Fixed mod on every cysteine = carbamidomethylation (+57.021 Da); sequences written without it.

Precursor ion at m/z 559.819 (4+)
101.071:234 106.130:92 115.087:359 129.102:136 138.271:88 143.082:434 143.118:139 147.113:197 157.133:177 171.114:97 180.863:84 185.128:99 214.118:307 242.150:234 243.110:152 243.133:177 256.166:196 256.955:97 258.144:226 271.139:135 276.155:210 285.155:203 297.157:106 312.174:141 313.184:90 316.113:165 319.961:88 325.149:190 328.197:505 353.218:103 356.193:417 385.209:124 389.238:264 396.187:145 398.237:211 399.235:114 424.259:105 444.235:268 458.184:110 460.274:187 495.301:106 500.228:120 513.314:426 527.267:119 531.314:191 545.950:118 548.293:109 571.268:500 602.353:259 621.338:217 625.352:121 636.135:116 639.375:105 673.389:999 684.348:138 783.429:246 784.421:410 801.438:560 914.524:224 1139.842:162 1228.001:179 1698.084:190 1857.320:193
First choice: AAIEEGIVAGGGLALIQAAAALEK [99%]
PTMs: none
Calculated monoisotopic mass: 2235.2474 Da
Intensity explained: 65%
Bonds covered: 15 of 23
Observed mass: 2235.247 Da
Identified fragments: 147.113 is y1 | 276.155 is y2 | 389.238 is y3 | 460.274 is y4 | 531.314 is y5 | 602.353 is y6 | 673.389 is y7 | 801.438 is y8 | 914.524 is y9 | 143.082 is b2 | 256.166 is b3 | 385.209 is b4 | 571.268 is b6 | 684.348 is b7 | 783.429 is b8 | 129.102 is y1-H2O | 258.144 is y2-H2O | 328.197 is y7-H2O²⁺ | 784.421 is y8-NH3 | 115.087 is a2 | 143.118 is internal-GI-CO | 157.133 is internal-AI-CO | 171.114 is internal-GI | 185.128 is internal-AI | 214.118 is internal-AAA | 242.150 is internal-IQ | 243.110 is internal-AGGG | 243.133 is internal-IE | 271.139 is internal-QAA | 285.155 is internal-VAGG | 313.184 is internal-IQA | 316.113 is internal-EEG | 101.071 is imm Q

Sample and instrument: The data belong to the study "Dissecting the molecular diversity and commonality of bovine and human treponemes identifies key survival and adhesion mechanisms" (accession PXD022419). Experimental condition: material: cell pellet. Protein digestion was performed with trypsin. The instrument was Q Exactive.